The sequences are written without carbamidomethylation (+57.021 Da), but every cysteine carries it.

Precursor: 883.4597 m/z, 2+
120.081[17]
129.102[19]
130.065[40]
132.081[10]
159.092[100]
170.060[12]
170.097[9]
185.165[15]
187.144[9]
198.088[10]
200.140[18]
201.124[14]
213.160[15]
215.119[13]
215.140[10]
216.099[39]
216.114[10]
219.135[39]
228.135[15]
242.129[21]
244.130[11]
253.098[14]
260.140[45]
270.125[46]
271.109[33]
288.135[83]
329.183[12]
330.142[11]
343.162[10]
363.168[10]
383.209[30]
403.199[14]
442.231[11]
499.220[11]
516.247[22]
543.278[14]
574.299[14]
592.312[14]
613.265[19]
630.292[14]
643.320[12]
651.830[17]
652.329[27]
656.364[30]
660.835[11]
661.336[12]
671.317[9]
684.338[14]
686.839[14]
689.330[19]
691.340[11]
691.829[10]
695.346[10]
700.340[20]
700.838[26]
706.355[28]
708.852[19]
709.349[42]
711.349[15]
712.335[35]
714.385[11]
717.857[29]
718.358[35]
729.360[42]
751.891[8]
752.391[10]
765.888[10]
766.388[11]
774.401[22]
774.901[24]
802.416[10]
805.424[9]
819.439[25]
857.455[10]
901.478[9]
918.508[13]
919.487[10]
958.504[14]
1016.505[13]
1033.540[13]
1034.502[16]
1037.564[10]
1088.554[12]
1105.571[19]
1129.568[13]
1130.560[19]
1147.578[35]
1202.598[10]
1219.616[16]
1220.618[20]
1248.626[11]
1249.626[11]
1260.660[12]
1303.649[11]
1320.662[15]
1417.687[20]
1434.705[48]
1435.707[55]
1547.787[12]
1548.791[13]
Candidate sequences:
1) WTLDNVKTFNTNIVT - 0.99
Molecular formula: C80H124N20O25; Calculated mass: 1764.9046 Da; Precursor error: +0.1 ppm; Intensity explained: 63%; Backbone bonds with an ion: 11 of 14; From protein: Microbial anti-inflammatory molecule (FAEPRAA2165_01342, C7H4X2); Protein positions: 36-50; Order not fixed by the main ion series: W1-T2, L3-D4, V14-T15
Labelled peaks:
120.081 Imm-F
159.092 Imm-W
185.165 internal-IV-CO
187.144 internal-TL-CO
198.088 internal-NT-H2O
200.140 internal-NI-CO
201.124 y(2)-H2O
213.160 internal-IV
215.140 internal-TL
216.099 internal-NT
219.135 y(2)
228.135 internal-NI
260.140 a(2)
270.125 b(2)-H2O
288.135 b(2)
329.183 internal-TNI
330.142 internal-NTN
343.162 internal-LDN
363.168 internal-TFN
383.209 b(3)-H2O
442.231 internal-LDNV
516.247 b(4)
613.265 b(5)-NH3
630.292 b(5)
651.830 b(11)-H2O++
652.329 b(11)-H2O++ isotope
660.835 b(11)++
661.336 b(11)++ isotope
708.852 b(12)-H2O++
709.349 b(12)-NH3++
711.349 b(6)-H2O
712.335 b(6)-NH3
717.857 b(12)++
718.358 b(12)++ isotope
729.360 b(6)
765.888 b(13)-NH3++
766.388 b(13)-NH3++ isotope
774.401 b(13)++
774.901 b(13)++ isotope
857.455 b(7)
958.504 b(8)
1037.564 y(9)
1088.554 b(9)-NH3
1105.571 b(9)
1202.598 b(10)-NH3
1219.616 b(10)
1220.618 b(10) isotope
1320.662 b(11)
1417.687 b(12)-NH3
1434.705 b(12)
1435.707 b(12) isotope
1547.787 b(13)
1548.791 b(13) isotope

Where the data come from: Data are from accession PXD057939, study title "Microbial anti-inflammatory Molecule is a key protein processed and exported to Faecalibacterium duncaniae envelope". Sample source (organism): Faecalibacterium duncaniae. Experimental condition: strain: A2-165; medium: BHIS-GAC (brain heart infusion, yeast extract, glucose, acetate, cysteine); material: culture supernatant; extract: Oasis HLB solid-phase extraction, 10 kDa filtrate (peptides); time: 25 h (late stationary phase). Keep in mind that nobody digested this sample with a protease before measuring it. The instrument in this experiment was Orbitrap Fusion Lumos; ions were fragmented by HCD.